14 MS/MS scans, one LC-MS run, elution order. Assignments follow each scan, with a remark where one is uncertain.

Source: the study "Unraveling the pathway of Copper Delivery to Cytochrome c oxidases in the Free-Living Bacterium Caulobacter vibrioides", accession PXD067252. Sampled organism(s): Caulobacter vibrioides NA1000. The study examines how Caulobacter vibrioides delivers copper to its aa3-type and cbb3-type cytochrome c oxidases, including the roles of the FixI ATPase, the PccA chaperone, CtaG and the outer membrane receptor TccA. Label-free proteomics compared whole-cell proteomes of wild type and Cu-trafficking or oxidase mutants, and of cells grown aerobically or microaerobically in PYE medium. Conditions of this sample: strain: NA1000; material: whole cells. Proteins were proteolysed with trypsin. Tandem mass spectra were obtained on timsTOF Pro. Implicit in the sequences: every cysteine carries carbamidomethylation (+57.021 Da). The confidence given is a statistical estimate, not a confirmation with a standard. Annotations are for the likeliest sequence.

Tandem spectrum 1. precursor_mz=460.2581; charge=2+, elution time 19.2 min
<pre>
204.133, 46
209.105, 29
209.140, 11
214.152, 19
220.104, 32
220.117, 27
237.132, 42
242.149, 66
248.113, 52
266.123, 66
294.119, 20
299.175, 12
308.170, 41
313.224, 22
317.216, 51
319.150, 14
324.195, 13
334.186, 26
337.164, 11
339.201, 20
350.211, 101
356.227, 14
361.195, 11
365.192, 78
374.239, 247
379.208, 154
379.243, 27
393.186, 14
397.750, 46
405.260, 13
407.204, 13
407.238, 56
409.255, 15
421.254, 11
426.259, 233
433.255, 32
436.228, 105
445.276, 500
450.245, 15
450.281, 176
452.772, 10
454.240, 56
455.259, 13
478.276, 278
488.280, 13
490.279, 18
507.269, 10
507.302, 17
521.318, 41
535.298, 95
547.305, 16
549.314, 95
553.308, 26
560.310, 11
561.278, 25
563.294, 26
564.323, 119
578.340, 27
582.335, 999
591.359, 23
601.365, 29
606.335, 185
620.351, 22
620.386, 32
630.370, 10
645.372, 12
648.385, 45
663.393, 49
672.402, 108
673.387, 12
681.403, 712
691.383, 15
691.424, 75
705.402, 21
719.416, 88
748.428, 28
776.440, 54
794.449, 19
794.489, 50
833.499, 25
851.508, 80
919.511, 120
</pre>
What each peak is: none
Interpretation: unknown

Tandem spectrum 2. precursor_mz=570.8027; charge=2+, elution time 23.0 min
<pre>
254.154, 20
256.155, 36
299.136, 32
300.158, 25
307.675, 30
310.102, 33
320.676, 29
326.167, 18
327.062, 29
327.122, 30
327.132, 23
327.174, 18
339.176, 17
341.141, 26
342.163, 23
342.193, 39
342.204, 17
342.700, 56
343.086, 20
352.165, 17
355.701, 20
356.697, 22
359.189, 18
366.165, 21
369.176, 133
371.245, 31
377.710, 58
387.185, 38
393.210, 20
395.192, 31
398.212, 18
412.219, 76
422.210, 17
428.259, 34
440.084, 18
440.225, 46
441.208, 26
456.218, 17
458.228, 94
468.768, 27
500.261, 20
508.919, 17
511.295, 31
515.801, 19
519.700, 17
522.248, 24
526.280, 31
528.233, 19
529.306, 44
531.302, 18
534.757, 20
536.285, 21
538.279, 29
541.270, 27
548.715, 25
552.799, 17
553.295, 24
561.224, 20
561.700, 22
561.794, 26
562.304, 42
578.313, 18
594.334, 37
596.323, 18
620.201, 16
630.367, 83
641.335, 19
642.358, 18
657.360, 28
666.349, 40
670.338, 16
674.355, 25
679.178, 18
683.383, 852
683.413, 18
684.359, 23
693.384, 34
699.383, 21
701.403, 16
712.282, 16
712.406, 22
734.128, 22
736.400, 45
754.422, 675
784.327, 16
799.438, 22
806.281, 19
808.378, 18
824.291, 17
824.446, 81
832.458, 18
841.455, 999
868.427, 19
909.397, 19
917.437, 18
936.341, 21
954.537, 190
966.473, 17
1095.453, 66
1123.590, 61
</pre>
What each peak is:
371.245	y3 +PVR
428.259	y4 +G
529.306	y5 +T
683.383	y7 +AT(-h2o)
342.193	y7(2+)
754.422	y8 +A
377.710	y8(2+)
841.455	y9 +S
954.537	y10 +I
300.158	b3 +ADI
387.185	b4 +S
458.228	b5 +A
966.473	b11
511.295	y5-H2O
594.334	y6-H2O
666.349	y7-NH3
736.400	y8-H2O
412.219	y9-H2O(2+)
468.768	y10-H2O(2+)
526.280	y11-H2O(2+)
369.176	b4-H2O
359.189	a4
561.794	precursor-H2O(2+)
Interpretation: ADISAAT(-h2o)TGPVR
Probability correct: 0.80
Other candidates: ADISAATT(-h2o)GPVR [0.05]

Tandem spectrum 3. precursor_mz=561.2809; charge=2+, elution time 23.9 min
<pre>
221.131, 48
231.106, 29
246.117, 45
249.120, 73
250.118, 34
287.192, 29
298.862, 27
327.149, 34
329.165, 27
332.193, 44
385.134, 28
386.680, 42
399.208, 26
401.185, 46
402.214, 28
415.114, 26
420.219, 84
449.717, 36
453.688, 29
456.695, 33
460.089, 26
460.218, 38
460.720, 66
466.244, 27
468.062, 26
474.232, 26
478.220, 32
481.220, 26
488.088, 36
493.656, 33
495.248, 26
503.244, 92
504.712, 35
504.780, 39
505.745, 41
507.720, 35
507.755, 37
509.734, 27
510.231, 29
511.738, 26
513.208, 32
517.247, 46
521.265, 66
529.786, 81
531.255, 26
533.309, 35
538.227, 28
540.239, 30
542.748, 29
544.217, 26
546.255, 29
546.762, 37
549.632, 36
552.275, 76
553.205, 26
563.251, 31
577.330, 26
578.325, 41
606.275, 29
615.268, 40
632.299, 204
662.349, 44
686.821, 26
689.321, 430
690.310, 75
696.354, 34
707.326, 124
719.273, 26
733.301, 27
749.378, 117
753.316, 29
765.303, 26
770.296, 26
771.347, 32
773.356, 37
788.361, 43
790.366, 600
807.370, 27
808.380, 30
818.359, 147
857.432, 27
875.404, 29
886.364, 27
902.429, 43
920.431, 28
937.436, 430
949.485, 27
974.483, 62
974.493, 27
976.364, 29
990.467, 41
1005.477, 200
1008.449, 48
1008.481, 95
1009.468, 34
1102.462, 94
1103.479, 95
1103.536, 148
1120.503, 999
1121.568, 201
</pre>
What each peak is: none
Interpretation: unidentified

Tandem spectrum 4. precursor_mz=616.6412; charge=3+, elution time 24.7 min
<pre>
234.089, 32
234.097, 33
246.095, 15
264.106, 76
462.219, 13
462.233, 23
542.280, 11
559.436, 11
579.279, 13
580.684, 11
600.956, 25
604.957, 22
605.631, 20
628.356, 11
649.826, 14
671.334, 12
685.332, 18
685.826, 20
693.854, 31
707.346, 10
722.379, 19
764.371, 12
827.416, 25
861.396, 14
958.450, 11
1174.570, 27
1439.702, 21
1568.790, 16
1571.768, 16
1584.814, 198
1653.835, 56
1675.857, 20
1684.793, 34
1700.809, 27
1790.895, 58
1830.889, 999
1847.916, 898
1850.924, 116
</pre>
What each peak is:
462.233	y3 +WEK
861.396	y7
958.450	y8 +P
1584.814	y14
1653.835	y15 +S(-h2o)
827.416	y15(2+)
1790.895	y16 +H
264.106	b3 +GHS(-h2o)
693.854	b14(2+)
246.095	b3-H2O
685.332	b14-NH3(2+)
1684.793	b16-NH3
1847.916	precursor
Interpretation: GHS(-h2o)AASQIRPGEVNWEK
Probability correct: 0.35

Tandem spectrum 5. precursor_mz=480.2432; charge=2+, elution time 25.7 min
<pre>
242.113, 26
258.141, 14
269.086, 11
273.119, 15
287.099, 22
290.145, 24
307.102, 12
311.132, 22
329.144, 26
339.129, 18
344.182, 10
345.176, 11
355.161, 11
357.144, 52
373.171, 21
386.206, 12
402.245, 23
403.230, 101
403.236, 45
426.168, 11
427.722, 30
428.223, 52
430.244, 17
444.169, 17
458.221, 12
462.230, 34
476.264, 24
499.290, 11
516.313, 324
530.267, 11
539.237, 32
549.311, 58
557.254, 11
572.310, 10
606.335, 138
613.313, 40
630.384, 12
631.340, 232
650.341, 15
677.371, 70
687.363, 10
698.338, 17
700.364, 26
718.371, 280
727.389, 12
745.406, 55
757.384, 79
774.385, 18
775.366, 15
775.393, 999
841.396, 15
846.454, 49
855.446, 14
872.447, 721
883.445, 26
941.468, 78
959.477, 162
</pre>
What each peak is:
290.145	y2 +DR
403.230	y3 +L
516.313	y4 +L
631.340	y5 +D
718.371	y6 +S
775.393	y7 +G
872.447	y8 +P
242.113	b3 +SPG
329.144	b4 +S
444.169	b5 +D
557.254	b6 +L
273.119	y2-NH3
386.206	y3-NH3
499.290	y4-NH3
700.364	y6-H2O
757.384	y7-H2O
427.722	y8-H2O(2+)
311.132	b4-H2O
959.477	precursor
373.171	int(GSDL)
Interpretation: SPGSDLLDR
Probability correct: 0.99
Modifications: none
Calculated mass: 958.4720 Da
Precursor mass error: -0.1 ppm
Bonds covered: 7 of 8
Residues the ladder does not order: D8-R9

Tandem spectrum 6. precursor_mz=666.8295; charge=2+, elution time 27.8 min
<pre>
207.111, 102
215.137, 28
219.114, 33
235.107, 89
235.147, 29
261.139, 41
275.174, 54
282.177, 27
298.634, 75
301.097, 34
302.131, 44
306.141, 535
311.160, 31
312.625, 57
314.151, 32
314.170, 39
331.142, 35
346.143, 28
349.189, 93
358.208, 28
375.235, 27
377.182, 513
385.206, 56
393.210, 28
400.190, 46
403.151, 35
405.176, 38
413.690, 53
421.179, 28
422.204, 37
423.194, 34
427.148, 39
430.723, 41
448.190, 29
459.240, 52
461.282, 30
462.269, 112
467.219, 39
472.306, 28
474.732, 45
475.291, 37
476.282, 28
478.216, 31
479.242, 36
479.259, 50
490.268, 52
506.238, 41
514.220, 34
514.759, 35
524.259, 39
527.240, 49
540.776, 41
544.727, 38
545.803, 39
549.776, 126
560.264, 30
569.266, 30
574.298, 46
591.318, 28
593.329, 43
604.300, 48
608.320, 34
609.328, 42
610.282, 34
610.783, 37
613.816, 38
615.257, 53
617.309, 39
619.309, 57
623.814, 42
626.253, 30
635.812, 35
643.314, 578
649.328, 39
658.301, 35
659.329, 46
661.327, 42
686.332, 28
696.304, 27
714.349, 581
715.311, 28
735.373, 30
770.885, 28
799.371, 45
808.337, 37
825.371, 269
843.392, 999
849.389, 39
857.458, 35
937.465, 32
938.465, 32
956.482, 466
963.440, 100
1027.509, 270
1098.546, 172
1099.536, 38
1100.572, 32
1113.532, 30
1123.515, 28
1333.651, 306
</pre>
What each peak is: none
Interpretation: no reliable match

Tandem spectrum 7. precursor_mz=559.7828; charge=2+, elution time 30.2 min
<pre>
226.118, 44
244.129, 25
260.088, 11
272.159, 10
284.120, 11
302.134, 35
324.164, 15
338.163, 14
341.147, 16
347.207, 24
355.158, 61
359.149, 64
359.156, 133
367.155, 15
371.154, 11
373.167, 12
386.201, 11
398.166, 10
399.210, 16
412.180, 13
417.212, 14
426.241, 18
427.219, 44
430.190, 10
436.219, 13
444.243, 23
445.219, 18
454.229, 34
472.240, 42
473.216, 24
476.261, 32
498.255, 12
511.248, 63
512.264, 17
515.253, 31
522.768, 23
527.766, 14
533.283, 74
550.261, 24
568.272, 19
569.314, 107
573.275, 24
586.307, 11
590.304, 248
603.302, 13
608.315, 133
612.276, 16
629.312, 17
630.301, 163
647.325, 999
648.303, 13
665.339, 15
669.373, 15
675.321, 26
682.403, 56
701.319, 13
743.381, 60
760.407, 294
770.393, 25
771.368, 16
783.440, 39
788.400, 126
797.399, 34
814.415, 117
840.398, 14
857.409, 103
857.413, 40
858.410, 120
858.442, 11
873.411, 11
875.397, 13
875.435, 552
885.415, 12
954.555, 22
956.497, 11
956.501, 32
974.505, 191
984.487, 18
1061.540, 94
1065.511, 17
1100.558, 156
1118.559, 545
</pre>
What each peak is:
476.261	y4
533.283	y5 +G
590.304	y6 +G
647.325	y7 +G
324.164	y7(2+)
760.407	y8 +L
875.435	y9 +D
974.505	y10 +V
1061.540	y11 +S
244.129	b3 +GSV
359.156	b4 +D
472.240	b5 +L
873.411	b10
573.275	y6-NH3
629.312	y7-H2O
630.301	y7-NH3
743.381	y8-NH3
858.410	y9-NH3
956.497	y10-H2O
226.118	b3-H2O
341.147	b4-H2O
454.229	b5-H2O
511.248	b6-H2O
568.272	b7-H2O
444.243	a5
1118.559	precursor
302.134	int(SVD)
Interpretation: GSVDLGGGFT(-h2o)AR
Probability correct: 0.80

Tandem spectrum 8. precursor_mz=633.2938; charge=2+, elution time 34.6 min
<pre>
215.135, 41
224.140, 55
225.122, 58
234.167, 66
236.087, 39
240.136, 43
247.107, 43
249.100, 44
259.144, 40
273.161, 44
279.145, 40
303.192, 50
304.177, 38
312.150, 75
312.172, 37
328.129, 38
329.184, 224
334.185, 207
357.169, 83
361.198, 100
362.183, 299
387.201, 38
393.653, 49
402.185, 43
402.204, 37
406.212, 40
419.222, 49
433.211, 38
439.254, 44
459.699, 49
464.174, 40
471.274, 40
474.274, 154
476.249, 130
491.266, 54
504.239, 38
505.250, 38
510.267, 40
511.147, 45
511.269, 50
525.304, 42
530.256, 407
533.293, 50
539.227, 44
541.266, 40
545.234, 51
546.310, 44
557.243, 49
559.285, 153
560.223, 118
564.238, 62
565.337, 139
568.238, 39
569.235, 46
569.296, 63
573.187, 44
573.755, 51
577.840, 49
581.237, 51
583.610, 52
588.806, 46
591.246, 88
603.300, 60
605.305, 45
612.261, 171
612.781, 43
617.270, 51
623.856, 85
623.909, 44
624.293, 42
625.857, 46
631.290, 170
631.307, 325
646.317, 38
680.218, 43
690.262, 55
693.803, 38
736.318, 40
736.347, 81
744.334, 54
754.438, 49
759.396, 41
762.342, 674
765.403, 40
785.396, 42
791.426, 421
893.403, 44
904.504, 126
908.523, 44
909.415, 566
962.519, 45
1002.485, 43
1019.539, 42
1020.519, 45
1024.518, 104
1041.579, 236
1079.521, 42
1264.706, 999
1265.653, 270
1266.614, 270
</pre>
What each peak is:
433.211	y3 +EER
530.256	y4 +P
631.307	y5 +T
762.342	y6 +M
909.415	y7 +F
1079.521	y9 +GL
504.239	b5
736.347	b7 +MT
744.334	y6-H2O
617.270	b6-H2O
476.249	a5
624.293	precursor-H2O(2+)
Interpretation: AN(deam)GLFMTPEER
Probability correct: 0.98
Modifications: deamidation on N2
Calculated mass: 1264.5758 Da
Precursor mass error: -2.2 ppm
Bonds covered: 6 of 10
Residues the ladder does not order: A1-N2, G3-L4, E9-R11

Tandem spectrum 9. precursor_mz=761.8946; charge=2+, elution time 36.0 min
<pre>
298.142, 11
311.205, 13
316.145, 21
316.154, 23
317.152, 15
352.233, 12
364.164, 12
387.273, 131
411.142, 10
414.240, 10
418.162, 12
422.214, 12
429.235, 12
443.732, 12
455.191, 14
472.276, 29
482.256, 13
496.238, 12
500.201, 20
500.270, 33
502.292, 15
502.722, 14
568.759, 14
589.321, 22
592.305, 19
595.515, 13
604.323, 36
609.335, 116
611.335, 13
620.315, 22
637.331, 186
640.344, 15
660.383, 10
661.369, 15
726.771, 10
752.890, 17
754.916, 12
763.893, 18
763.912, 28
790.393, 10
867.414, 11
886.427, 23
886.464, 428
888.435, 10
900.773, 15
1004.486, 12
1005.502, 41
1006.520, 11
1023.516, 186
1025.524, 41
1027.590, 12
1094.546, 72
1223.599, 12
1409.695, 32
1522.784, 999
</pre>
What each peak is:
387.273	y3 +LVR
502.292	y4 +D
589.321	y5 +S
886.464	y8 +PEA
443.732	y8(2+)
1023.516	y9 +H
1094.546	y10 +A
604.323	y11(2+) +L
1409.695	y13 +SD
316.154	b3 +LSD
429.235	b4 +L
500.270	b5 +A
637.331	b6 +H
568.759	b11(2+)
1005.502	y9-H2O
298.142	b3-H2O
482.256	b5-H2O
472.276	a5
609.335	a6
752.890	precursor-H2O(2+)
1522.784	precursor
Interpretation: LSDLAHPEASDLVR
Probability correct: 0.99
Modifications: none
Calculated mass: 1521.7787 Da
Precursor mass error: -2.7 ppm
Bonds covered: 8 of 13
Residues the ladder does not order: S2-D3, P7-A9, L12-R14

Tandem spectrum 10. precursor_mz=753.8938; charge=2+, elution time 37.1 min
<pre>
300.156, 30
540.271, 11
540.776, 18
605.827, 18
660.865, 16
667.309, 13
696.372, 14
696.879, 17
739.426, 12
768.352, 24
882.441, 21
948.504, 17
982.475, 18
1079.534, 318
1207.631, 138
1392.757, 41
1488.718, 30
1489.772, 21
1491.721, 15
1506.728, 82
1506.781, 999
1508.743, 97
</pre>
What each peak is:
667.309	y5
768.352	y6 +T
982.475	y8 +TL
1079.534	y9 +P
540.271	y9(2+)
1207.631	y10 +K
660.865	y11(2+) +I
696.372	y12(2+) +A
300.156	b3 +DAI
739.426	b7
1506.781	precursor
696.879	y12(2+) iso1
Interpretation: DAIKPTLTYEEAR
Probability correct: 0.99
Modifications: none
Calculated mass: 1505.7726 Da
Precursor mass error: +0.3 ppm
Bonds covered: 7 of 12
Residues the ladder does not order: T6-L7, Y9-R13

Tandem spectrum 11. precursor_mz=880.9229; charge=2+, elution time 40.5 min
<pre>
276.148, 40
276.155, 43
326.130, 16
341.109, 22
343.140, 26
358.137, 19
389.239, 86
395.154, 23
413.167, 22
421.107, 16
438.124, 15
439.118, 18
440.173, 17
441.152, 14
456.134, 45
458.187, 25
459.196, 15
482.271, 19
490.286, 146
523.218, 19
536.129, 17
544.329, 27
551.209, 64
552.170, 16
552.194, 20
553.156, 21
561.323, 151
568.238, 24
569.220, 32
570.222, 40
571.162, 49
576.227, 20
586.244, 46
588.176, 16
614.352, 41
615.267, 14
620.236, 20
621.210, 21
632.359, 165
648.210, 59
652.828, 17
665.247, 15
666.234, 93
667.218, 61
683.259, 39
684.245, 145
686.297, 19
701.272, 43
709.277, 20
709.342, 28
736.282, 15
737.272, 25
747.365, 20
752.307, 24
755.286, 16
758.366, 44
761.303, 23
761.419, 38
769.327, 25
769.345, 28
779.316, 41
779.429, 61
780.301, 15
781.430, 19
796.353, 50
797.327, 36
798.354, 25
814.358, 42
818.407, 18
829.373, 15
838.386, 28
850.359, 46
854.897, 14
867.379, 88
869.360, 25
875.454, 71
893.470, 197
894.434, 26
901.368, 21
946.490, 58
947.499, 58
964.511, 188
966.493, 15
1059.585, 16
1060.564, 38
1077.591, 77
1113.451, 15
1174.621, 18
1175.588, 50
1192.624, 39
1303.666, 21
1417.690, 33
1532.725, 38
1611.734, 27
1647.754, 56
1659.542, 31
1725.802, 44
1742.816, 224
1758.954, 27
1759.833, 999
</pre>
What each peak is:
276.155	y2 +EK
389.239	y3 +L
490.286	y4 +T
561.323	y5 +A
632.359	y6 +A
779.429	y7 +F
893.470	y8 +N
964.511	y9 +A
1077.591	y10 +L
1192.624	y11 +D
1303.666	y12 +Q(-nh3)
1417.690	y13 +N
709.342	y13(2+)
1532.725	y14 +D
1647.754	y15 +D
458.187	b4
569.220	b5 +Q(-nh3)
684.245	b6 +D
797.327	b7 +L
614.352	y6-H2O
761.419	y7-H2O
875.454	y8-H2O
946.490	y9-H2O
1059.585	y10-H2O
1060.564	y10-NH3
1174.621	y11-H2O
1175.588	y11-NH3
326.130	b3-H2O
440.173	b4-H2O
551.209	b5-H2O
552.194	b5-NH3
666.234	b6-H2O
667.218	b6-NH3
779.316	b7-H2O
780.301	b7-NH3
850.359	b8-H2O
341.109	int(DNQ(-nh3))
456.134	int(DDNQ(-nh3))
947.499	y9-H2O iso1
Interpretation: LDDNQ(-nh3)DLANFAATLEK
Probability correct: 0.70

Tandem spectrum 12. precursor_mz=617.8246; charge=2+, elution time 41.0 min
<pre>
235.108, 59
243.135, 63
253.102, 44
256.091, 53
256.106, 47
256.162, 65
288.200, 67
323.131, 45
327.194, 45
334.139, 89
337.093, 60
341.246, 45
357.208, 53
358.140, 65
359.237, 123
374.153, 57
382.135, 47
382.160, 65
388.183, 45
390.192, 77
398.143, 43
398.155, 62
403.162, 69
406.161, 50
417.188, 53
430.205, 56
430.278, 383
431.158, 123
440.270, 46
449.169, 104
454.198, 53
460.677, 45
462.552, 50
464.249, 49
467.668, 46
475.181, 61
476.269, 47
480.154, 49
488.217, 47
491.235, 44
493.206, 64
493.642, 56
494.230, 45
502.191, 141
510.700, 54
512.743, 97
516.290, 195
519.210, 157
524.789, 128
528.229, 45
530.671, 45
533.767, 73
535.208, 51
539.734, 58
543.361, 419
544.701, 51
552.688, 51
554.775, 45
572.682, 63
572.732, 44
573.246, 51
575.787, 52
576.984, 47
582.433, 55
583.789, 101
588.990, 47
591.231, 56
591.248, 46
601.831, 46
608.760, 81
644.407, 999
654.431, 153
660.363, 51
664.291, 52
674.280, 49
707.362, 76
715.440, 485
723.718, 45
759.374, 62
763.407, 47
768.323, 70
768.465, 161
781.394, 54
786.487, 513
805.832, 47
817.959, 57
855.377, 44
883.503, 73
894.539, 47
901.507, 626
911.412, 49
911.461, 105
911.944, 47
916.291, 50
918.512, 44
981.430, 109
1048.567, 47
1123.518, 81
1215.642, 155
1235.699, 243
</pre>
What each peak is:
288.200	y2 +LR
359.237	y3 +A
430.278	y4 +A
543.361	y5 +I
644.407	y6 +T
715.440	y7 +A
786.487	y8 +A
901.507	y9 +D
1048.567	y10 +F
524.789	y10(2+)
334.139	b3 +N(deam)AF
449.169	b4 +D
591.248	b6 +AA
768.465	y8-H2O
883.503	y9-H2O
431.158	b4-H2O
502.191	b5-H2O
674.280	b7-H2O
Interpretation: N(deam)AFDAATIAALR
Probability correct: 0.99
Modifications: deamidation on N1
Calculated mass: 1233.6354 Da
Precursor mass error: -0.6 ppm
Bonds covered: 9 of 11
Residues the ladder does not order: N1-A2, L11-R12

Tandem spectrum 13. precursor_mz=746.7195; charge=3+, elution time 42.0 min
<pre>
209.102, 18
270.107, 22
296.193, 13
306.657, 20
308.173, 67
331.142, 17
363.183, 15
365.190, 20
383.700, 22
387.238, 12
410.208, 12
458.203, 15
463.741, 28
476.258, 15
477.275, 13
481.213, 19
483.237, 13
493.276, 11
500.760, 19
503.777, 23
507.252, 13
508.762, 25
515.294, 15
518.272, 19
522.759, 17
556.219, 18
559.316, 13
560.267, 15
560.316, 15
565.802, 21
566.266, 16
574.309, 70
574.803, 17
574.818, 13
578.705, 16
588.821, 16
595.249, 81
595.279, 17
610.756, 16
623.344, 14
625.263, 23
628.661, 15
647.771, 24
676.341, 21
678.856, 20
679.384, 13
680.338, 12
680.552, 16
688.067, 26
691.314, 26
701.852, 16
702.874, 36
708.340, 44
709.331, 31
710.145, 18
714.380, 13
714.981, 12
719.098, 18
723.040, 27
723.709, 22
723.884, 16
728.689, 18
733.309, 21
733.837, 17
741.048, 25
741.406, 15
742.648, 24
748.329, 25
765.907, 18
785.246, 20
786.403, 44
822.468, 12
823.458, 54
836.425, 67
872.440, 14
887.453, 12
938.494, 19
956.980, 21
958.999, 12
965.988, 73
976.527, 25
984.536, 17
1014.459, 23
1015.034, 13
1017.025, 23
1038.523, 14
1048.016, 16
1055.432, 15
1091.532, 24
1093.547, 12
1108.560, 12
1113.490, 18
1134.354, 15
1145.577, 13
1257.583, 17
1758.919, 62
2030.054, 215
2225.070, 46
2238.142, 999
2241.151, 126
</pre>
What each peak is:
363.183	y3 +TDK
623.344	y5 +FL
786.403	y6 +Y
887.453	y7 +T
1091.532	y9 +GF
765.907	y13(2+)
822.468	y14(2+) +I
1758.919	y15 +D
965.988	y17(2+) +GN(deam)
2030.054	y18 +V
723.040	y19(3+) +H
209.102	b2 +AH
308.173	b3 +V
365.190	b4 +G
595.249	b6 +N(deam)D
708.340	b7 +I
836.425	b8 +K
574.309	b11(2+) +PTL
676.341	b13(2+) +GF
938.494	b17(2+)
956.980	y17-H2O(2+)
691.314	b7-NH3
410.208	b8-NH3(2+)
508.762	b10-H2O(2+)
565.802	b11-NH3(2+)
680.338	a7
741.048	precursor-NH3(3+)
2238.142	precursor
Interpretation: AHVGN(deam)DIKPTLGFTYFLTDK
Probability correct: 0.98
Modifications: deamidation on N5
Calculated mass: 2237.1368 Da
Precursor mass error: -0.1 ppm
Bonds covered: 13 of 19
Residues the ladder does not order: P9-L11, G12-F13, F16-L17, T18-K20

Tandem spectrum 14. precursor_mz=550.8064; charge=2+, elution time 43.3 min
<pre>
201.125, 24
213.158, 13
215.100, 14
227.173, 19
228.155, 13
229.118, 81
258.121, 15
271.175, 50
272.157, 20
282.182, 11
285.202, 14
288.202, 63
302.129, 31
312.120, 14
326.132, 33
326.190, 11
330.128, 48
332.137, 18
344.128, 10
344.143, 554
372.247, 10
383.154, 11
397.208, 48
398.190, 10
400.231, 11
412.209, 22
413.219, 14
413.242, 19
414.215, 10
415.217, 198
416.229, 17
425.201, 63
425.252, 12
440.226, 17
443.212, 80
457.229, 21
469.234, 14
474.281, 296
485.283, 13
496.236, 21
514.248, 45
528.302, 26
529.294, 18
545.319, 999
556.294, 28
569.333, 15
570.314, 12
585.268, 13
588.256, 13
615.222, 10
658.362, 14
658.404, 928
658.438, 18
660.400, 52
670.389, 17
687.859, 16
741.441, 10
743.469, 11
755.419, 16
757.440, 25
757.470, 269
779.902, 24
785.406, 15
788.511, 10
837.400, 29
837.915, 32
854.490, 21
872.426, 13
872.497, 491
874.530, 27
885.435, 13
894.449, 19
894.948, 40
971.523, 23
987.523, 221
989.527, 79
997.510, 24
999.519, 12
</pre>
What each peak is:
288.202	y2 +LR
474.281	y3 +W
545.319	y4 +A
658.404	y5 +I
757.470	y6 +V
872.497	y7 +D
987.523	y8 +D
229.118	b2 +LD
344.143	b3 +D
443.212	b4 +V
556.294	b5 +I
271.175	y2-NH3
854.490	y7-H2O
326.132	b3-H2O
425.201	b4-H2O
201.125	a2
415.217	a4
528.302	a5
213.158	int(VI)
215.100	int(DV)
258.121	int(AW)
330.128	int(DDV)
Interpretation: LDDVIAWLR
Probability correct: 0.99
Modifications: none
Calculated mass: 1099.6026 Da
Precursor mass error: -3.9 ppm
Bonds covered: 7 of 8
Residues the ladder does not order: L8-R9